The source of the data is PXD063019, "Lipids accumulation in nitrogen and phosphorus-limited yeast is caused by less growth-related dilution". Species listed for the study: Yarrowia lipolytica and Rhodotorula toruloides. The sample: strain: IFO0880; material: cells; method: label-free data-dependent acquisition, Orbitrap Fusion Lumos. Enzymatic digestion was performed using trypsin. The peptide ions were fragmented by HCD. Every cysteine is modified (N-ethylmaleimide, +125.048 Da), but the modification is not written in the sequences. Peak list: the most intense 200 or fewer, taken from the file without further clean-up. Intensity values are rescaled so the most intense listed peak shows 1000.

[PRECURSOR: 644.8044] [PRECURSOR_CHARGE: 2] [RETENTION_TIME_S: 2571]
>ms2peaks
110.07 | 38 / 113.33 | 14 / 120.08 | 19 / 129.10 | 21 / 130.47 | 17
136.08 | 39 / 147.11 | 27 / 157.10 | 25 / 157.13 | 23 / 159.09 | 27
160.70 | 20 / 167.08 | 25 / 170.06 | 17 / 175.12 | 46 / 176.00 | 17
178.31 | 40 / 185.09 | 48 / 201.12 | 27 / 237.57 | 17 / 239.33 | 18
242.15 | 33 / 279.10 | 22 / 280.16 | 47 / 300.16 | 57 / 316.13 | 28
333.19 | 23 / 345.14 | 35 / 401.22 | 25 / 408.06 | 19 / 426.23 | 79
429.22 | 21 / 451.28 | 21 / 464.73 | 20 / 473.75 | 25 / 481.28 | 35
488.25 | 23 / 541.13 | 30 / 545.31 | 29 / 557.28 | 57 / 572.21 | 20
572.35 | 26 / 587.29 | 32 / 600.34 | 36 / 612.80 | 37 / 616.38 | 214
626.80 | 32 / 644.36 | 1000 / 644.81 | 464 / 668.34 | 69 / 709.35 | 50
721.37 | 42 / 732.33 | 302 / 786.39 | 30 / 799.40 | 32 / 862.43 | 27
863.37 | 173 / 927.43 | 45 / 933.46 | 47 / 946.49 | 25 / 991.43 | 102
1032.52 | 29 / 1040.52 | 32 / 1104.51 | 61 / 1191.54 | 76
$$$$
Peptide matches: {"PSLQMPM[Oxidation]SPER": "probable"}
Modified residues: oxidation on M7 | Precursor error: -0.7 ppm | Explained intensity: 43% | Bond coverage: 8 of 10 | Observed mass: 1287.594 Da
Peak labels: 175.12 y1; 401.22 y3; 488.25 y4; 732.33 y6; 863.37 y7; 991.43 y8; 1104.51 y9; 1191.54 y10; 185.09 b2; 426.23 b4; 557.28 b5; 668.34 y6-CH4SO; 927.43 y8-CH4SO; 1040.52 y9-CH4SO; 167.08 b2-H2O; 280.16 b3-H2O; 157.10 a2; 612.80 precursor-CH4SO^2+; 644.81 precursor^2+; 201.12 int SL; 242.15 int LQ